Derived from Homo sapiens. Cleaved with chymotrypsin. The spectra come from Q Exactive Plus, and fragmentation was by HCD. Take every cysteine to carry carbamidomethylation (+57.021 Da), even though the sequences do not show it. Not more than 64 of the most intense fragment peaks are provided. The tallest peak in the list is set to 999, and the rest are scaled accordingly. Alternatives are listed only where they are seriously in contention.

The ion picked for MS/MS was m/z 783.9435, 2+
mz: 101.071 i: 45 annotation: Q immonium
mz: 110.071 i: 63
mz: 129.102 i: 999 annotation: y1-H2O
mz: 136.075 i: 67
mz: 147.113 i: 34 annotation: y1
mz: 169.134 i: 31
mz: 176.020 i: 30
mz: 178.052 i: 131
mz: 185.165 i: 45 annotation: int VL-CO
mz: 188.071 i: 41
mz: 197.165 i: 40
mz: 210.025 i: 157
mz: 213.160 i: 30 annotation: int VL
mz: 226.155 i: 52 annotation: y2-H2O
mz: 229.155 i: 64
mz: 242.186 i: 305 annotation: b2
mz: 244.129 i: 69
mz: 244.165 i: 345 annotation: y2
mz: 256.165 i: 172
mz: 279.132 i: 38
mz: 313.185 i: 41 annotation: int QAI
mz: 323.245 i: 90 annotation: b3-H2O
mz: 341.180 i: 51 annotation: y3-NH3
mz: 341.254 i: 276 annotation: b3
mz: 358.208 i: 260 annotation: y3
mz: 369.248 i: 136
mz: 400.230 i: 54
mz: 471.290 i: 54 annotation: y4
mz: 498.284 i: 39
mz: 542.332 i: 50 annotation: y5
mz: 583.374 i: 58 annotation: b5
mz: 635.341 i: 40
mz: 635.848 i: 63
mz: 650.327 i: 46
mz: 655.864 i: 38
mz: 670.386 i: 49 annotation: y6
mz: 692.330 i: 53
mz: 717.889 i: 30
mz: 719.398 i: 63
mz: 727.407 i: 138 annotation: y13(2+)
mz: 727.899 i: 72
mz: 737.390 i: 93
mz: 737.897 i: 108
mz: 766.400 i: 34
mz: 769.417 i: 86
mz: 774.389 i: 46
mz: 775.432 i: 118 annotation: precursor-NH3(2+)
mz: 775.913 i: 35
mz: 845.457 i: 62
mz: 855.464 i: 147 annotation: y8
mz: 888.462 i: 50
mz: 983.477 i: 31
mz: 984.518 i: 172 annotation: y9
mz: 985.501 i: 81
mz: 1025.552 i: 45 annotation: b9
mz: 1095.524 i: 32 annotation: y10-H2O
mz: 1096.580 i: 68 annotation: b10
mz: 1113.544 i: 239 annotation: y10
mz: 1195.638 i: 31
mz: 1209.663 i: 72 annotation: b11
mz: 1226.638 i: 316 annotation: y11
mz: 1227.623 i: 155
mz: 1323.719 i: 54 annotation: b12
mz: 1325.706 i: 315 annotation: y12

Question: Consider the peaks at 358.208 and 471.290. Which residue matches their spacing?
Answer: The separation is 113.082, consistent with leucine or isoleucine (L/I) at residue mass 113.084.

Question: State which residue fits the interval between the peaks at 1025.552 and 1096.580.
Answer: Peak-to-peak difference 71.028; matches alanine (A), residue mass 71.037.

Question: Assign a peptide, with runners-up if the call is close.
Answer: {"IKVLEEANQAINPK": "high"}

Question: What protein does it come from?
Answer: Probable ATP-dependent RNA helicase DDX17 (DDX17, Q92841), residues 534 to 547.

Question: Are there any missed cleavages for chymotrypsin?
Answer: After L4; 1 in total.